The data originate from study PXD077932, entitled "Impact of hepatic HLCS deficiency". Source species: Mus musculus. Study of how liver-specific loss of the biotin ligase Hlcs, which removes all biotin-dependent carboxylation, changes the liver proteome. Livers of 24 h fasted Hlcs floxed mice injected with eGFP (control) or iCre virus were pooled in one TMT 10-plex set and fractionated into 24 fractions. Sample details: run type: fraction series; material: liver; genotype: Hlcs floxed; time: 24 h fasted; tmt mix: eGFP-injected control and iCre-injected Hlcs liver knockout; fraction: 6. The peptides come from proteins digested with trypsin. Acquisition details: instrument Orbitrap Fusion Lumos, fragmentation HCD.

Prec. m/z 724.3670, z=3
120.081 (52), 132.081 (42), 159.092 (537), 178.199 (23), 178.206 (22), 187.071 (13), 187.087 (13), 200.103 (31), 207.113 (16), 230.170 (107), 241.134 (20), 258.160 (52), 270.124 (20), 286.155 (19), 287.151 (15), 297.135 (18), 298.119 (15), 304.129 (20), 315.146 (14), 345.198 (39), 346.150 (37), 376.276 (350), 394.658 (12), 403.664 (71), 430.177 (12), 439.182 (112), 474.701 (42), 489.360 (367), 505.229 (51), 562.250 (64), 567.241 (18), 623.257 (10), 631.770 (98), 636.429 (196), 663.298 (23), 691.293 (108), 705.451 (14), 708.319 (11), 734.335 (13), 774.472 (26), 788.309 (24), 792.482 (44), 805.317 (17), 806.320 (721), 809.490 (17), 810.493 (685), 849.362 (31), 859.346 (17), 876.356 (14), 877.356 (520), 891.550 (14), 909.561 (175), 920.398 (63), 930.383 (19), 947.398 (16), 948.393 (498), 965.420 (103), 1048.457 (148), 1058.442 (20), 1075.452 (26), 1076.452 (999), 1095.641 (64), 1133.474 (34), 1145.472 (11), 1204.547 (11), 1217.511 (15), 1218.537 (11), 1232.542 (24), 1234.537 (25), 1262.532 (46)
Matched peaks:
  376.276 y1
  489.360 y2
  636.429 y3
  810.493 y5
  909.561 y6
  1095.641 y7
  345.198 b1
  505.229 b2
  562.250 b3
  691.293 b4
  806.320 b5
  877.356 b6
  948.393 b7
  1076.452 b8
  1262.532 b9
  705.451 y4-18
  792.482 y5-18
  891.550 y6-18
  788.309 b5-18
  859.346 b6-18
  930.383 b7-18
  1058.442 b8-18
  663.298 a4
  849.362 a6
  920.398 a7
  1048.457 a8
  1234.537 a9
  187.071 int. GE
  200.103 int. AQ
  258.160 int. WV-28
  286.155 int. WV
  287.151 int. QW-28
  315.146 int. QW
  120.081 F immonium
  159.092 W immonium
  230.170 cleaved tag
Assignment: [+229.1629]-DC[+57.0215]GEDAAQWVSSFLK[+229.1629] (high)
Calculated mass: 2170.0770 Da | Error: +1.0 ppm | Share of listed intensity explained: 86% | Source protein: Mitochondrial amidoxime-reducing component 1 (Mtarc1, Q9CW42) | Taxon: Mus musculus | Observed mass: 2170.079 Da | Order not fixed by the main ion series: none